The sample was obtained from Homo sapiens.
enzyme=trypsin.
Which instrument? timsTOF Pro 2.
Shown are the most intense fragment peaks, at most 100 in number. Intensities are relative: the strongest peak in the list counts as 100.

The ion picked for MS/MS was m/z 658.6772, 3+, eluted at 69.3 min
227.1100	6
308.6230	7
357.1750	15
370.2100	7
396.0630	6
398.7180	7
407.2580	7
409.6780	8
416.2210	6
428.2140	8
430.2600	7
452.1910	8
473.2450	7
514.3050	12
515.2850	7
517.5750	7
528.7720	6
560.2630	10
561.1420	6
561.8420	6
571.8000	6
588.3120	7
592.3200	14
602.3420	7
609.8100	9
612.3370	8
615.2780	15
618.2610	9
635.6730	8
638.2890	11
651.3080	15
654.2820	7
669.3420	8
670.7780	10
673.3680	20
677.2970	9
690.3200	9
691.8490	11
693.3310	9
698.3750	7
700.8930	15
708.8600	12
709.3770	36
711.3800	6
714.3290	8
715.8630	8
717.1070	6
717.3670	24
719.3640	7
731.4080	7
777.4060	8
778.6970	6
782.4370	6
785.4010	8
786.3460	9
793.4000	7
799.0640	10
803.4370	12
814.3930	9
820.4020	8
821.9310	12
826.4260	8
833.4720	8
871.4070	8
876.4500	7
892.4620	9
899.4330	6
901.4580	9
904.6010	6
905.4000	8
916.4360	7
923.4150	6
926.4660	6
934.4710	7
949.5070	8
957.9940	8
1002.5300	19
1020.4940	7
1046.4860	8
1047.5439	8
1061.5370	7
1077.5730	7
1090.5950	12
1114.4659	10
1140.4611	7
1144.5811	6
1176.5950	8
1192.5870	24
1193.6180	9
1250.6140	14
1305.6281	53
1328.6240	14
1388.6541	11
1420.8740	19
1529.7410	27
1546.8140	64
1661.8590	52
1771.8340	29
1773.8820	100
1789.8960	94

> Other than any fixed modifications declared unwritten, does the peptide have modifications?
No, none.

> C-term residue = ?
Lysine, symbol K.

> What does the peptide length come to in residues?
Peptide length = 17 residues.

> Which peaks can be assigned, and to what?
407.2580  y3
949.5070  y8
1077.5730  y9
1192.5870  y10
717.3670  y12++
1546.8140  y13
1661.8590  y14
1789.8960  y15
428.2140  b4
669.3420  b6
782.4370  b7
708.8600  y12-NH3++
357.1750  int. LQD

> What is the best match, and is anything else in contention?
ALQDLQLDQGNQKDFIK
Match probability: 0.99

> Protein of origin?
Leucine zipper transcription factor-like protein 1 (LZTFL1, Q9NQ48), residues 188 to 204.

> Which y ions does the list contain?
y3, y8, y9, y10, y12, y13, y14 and y15.

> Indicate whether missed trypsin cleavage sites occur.
Missed sites: 1, after K13.